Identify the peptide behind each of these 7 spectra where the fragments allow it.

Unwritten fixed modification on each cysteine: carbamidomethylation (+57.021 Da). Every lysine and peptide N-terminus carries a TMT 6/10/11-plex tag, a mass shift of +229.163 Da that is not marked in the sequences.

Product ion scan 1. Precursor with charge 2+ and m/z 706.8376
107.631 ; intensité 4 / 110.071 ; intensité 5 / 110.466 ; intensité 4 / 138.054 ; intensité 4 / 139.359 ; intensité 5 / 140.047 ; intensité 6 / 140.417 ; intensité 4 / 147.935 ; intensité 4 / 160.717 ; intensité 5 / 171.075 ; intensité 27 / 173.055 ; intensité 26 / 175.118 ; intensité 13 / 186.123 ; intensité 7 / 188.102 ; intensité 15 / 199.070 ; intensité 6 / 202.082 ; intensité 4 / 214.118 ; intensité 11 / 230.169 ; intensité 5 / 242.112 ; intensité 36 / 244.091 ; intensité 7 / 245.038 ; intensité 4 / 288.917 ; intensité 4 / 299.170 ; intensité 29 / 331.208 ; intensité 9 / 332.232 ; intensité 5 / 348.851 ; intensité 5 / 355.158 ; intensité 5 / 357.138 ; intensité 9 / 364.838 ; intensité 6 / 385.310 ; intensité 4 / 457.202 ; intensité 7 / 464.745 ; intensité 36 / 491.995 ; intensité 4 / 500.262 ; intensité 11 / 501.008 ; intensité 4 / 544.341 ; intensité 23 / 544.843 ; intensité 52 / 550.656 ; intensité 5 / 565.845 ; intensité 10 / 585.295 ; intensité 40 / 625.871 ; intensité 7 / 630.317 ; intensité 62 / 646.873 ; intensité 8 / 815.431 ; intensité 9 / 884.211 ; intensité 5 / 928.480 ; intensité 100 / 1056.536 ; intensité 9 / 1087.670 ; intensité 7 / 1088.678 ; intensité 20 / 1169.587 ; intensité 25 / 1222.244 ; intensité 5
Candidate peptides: no reliable match

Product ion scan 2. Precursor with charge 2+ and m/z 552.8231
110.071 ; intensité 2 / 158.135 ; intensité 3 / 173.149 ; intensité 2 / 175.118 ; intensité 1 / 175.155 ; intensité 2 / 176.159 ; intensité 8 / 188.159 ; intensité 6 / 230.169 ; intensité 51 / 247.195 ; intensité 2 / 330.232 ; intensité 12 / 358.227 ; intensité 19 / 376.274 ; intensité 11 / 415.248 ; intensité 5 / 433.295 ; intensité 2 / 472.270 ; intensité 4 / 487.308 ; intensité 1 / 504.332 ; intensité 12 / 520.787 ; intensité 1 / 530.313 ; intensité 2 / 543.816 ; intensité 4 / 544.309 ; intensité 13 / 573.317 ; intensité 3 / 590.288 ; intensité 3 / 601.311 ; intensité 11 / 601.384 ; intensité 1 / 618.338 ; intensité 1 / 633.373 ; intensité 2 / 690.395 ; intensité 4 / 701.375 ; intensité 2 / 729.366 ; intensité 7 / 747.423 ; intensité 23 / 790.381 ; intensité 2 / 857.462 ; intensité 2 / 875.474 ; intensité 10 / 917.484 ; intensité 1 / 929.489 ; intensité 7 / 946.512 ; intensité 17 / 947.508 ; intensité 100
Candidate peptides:
1. QGGTLMIR (prob. 75%)
2. other (prob. 25%)
Peak identities: 175.12 y1; 230.17 cleaved tag; 330.23 a1; 358.23 b1; 415.25 b2; 472.27 b3; 543.82 p-H2O^2; 544.31 p-NH3^2; 573.32 b4; 633.37 y5; 690.40 y6

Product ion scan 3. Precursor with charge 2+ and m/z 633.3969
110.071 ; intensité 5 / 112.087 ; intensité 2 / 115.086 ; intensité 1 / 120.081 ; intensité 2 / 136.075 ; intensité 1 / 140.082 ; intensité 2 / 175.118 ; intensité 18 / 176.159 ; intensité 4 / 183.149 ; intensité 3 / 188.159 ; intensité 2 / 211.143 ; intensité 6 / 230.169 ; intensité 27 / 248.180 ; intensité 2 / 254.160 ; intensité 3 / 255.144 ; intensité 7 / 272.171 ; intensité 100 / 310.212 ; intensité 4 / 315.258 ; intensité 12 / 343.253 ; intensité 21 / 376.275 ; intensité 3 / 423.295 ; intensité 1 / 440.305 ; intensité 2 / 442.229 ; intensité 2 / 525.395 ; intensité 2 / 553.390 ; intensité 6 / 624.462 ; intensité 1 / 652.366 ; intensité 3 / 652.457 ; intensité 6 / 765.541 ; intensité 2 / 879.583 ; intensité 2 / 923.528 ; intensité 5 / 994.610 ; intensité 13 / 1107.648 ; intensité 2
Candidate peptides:
1. LPIVLNDPR (prob. 90%)
Backbone bonds with an ion: 8 of 8; Protein: protein-tyrosine-phosphatase (NEMVEDRAFT_v1g88020, A7RNP0); Position in protein: 140-148
Peak identities: 112.09 immonium R-NH3; 175.12 y1; 183.15 PI-CO internal; 211.14 PI internal; 230.17 cleaved tag; 254.16 y2-H2O; 255.14 y2-NH3; 272.17 y2; 310.21 PIV internal; 315.26 a1; 343.25 b1; 423.30 PIVL internal; 440.31 b2; 442.23 VLND internal; 525.40 a3; 553.39 b3; 624.46 a4; 652.37 PIVLND internal; 652.46 b4; 765.54 b5; 879.58 b6; 923.53 y8; 994.61 b7

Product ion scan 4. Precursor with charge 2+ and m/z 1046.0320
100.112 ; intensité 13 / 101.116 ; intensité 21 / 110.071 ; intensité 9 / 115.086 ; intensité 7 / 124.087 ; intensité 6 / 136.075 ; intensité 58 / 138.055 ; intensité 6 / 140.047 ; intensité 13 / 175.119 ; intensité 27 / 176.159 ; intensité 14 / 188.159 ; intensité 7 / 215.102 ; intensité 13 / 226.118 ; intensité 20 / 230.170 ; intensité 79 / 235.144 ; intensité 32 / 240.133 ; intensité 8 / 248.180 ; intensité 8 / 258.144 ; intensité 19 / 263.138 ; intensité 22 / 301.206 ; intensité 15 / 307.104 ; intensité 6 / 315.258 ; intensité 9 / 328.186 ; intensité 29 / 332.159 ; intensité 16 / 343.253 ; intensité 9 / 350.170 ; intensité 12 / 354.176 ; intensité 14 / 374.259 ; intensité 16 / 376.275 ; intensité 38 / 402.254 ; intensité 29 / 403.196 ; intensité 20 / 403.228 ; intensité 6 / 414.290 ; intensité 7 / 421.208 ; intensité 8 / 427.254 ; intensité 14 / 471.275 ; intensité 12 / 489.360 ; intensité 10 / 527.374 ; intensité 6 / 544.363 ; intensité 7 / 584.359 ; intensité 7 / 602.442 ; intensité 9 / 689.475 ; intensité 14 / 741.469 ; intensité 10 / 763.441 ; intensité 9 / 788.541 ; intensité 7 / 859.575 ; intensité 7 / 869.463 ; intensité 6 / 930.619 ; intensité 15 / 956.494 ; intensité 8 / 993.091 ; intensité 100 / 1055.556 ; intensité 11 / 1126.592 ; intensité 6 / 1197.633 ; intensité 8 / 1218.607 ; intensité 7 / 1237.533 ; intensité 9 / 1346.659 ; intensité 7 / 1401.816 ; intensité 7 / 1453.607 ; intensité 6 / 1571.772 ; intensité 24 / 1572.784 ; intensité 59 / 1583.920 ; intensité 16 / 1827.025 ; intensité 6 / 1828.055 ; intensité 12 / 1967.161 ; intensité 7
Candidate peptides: unknown

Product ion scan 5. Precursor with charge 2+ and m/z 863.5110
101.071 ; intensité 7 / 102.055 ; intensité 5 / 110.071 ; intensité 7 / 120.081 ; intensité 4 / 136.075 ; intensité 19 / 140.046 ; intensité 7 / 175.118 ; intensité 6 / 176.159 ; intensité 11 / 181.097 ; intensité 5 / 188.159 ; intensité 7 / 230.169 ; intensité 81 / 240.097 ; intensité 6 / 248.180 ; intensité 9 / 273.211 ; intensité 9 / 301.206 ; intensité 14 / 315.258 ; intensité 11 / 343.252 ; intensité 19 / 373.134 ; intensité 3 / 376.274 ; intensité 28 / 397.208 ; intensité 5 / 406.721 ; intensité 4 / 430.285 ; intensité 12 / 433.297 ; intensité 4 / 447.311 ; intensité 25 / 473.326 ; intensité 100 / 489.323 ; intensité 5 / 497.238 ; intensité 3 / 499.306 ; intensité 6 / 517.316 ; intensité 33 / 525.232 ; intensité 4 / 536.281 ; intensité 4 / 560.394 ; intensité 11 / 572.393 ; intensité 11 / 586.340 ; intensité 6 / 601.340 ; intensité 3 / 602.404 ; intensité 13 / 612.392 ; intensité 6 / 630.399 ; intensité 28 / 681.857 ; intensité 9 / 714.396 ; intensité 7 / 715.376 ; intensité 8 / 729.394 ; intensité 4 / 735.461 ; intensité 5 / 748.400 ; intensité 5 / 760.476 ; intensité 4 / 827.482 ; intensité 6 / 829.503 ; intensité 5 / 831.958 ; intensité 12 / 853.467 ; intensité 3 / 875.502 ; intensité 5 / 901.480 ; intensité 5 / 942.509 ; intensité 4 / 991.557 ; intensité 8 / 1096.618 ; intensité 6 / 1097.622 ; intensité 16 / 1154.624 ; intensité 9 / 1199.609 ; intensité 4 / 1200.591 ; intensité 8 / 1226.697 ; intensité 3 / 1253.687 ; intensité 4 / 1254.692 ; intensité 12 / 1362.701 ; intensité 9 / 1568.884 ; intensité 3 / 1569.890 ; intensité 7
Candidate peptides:
1. LSSLPTYYVPK (prob. 98%)
Backbone bonds with an ion: 8 of 10; Protein: Dynein axonemal heavy chain 2 (NEMVEDRAFT_v1g173194, A7SQG6); Position in protein: 3898-3908
Peak identities: 136.08 immonium Y; 230.17 cleaved tag; 315.26 a1; 343.25 b1; 376.27 y1; 430.29 b2; 473.33 y2; 489.32 a3; 499.31 b3-H2O; 517.32 b3; 525.23 PTYY internal; 572.39 y3; 602.40 a4; 612.39 b4-H2O; 630.40 b4; 735.46 y4; 991.56 b7; 1096.62 y7; 1154.62 b8; 1253.69 b9

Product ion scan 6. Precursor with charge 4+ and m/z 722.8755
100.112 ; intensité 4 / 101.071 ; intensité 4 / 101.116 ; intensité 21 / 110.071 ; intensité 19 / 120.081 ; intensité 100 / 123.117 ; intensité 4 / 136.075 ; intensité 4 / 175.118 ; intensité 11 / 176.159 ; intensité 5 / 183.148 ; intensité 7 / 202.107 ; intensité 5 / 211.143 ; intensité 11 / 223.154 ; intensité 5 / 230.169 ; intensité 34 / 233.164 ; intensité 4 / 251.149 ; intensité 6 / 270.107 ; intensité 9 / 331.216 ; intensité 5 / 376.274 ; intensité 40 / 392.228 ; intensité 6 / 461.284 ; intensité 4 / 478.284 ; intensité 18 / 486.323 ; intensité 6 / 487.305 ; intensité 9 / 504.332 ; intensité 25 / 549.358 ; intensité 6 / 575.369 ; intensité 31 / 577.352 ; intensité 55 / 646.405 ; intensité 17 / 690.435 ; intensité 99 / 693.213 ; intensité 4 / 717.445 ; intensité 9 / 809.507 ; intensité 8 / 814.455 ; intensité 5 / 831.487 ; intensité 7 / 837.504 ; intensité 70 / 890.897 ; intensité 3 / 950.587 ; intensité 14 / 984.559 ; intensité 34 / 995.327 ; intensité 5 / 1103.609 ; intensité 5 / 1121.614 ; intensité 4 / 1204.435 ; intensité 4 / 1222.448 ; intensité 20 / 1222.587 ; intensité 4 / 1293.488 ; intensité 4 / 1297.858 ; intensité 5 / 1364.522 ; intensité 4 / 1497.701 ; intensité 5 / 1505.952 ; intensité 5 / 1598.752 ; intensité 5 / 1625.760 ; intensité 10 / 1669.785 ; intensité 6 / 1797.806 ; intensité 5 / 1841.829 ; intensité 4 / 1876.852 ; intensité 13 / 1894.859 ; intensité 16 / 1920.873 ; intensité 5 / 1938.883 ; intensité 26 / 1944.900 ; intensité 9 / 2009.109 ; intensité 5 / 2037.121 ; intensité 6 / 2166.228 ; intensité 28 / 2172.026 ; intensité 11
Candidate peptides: unknown

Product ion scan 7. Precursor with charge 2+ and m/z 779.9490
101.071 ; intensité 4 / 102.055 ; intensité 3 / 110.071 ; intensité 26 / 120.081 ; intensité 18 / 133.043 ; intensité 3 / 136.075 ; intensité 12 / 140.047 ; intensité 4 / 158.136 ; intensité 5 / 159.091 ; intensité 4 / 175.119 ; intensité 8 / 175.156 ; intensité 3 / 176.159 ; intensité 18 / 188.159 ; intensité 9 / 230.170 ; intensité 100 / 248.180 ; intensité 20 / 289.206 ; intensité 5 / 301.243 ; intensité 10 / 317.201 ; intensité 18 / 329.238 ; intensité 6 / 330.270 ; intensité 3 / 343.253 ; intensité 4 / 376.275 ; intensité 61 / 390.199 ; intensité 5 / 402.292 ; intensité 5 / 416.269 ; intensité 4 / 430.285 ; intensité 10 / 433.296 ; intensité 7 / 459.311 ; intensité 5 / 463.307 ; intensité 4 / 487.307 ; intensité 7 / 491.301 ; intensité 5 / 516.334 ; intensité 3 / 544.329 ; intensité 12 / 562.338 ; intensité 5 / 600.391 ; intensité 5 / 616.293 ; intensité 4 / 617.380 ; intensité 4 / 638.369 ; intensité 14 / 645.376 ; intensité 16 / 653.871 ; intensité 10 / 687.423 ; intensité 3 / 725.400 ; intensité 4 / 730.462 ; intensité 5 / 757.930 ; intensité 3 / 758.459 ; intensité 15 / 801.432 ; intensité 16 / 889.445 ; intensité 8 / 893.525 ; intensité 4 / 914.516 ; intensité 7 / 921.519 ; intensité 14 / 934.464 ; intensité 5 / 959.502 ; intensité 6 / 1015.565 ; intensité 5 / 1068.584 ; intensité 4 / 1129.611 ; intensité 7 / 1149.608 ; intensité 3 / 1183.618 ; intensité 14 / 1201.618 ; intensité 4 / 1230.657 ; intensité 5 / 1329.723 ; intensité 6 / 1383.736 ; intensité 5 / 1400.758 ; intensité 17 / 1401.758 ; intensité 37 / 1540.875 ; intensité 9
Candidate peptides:
1. VSALSFYEGK (prob. 98%)
Backbone bonds with an ion: 9 of 9; Protein: Uncharacterized protein (NEMVEDRAFT_v1g210827, A7SE21); Position in protein: 165-174
Peak identities: 102.06 immonium E; 120.08 immonium F; 136.08 immonium Y; 230.17 cleaved tag; 301.24 a1; 329.24 b1; 376.28 y1; 416.27 b2; 433.30 y2; 459.31 a3; 487.31 b3; 544.33 y3-H2O; 562.34 y3; 600.39 b4; 687.42 b5; 725.40 y4; 959.50 y6; 1183.62 b9; 1230.66 y9
Probably mixed in: SLNTLYFDK [z=2] - 430.29 b2; 491.30 y2; 638.37 y3; 645.38 b4; 758.46 b5; 801.43 y4; 914.52 y5; 921.52 b6; 1015.57 y6; 1068.58 b7; 1129.61 y7

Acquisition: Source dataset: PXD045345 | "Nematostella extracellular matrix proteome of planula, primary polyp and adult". Sample from Nematostella vectensis. Proteins were proteolysed with trypsin. Acquisition instrument: Q Exactive.